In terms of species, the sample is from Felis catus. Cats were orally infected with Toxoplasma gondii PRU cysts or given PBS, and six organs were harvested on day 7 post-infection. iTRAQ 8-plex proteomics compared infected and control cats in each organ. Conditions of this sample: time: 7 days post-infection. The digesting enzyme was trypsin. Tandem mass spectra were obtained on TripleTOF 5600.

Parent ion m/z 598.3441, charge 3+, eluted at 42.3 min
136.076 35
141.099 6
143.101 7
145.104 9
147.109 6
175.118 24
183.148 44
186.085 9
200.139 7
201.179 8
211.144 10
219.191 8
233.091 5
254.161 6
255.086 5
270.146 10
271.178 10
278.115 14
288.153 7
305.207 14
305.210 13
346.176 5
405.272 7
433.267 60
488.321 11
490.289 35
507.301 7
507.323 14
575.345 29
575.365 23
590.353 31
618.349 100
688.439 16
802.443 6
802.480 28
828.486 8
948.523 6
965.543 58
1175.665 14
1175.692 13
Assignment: [+304.2054]-QGQPIYNISSLLR
Certainty: almost certain, 99%
Other candidates: none
Elemental formula: C73[13C]7H133N22[15N]O23; Theoretical neutral mass: 1792.0150 Da; Bond coverage: 9 of 12; Protein: Syntaphilin (SNPH, A0ABI8AFP0); Position in protein: 525-537; Protein's organism: Felis catus; Measured neutral mass: 1792.010 Da
Assigned peaks:
136.076	Imm-Y
175.118	y1
183.148	PI-CO internal
186.085	GQ internal
211.144	PI internal
271.178	y2-NH3
278.115	YN internal
288.153	ISS internal
305.210	intact tag
405.272	a1
433.267	b1
488.321	y4
490.289	b2
575.345	y5
590.353	a3
618.349	b3
688.439	y6
802.480	y7
828.486	b5
948.523	y8-NH3
965.543	y8
1175.665	y10